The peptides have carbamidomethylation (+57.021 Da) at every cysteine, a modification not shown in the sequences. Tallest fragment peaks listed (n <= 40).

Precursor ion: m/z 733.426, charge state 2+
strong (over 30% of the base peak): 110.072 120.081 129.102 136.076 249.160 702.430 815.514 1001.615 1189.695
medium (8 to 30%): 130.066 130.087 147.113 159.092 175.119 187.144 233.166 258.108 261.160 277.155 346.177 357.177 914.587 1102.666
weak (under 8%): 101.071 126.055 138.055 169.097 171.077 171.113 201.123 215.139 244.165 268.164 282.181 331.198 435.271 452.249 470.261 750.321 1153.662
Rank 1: LYSTSVLPAVFLR (high)
Modifications: none
Elemental formula: C70H112N16O18
Explained intensity: 72%
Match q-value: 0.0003
Taxon: Trichuris suis
Measured neutral mass: 1464.837 Da
Assignments: 120.081: imm F | 136.076: imm Y | 169.097: int. PA | 171.113: int. AV | 175.119: y1 | 233.166: int. FL-28 | 249.160: a2 | 261.160: int. FL | 268.164: int. PAV | 277.155: b2 | 282.181: int. LPA | 346.177: b3-18 | 435.271: y3 | 702.430: y6 | 815.514: y7 | 914.587: y8 | 1001.615: y9 | 1102.666: y10 | 1189.695: y11

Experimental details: The sample comes from Trichuris suis. enzyme=trypsin. Spectra were acquired on Q Exactive.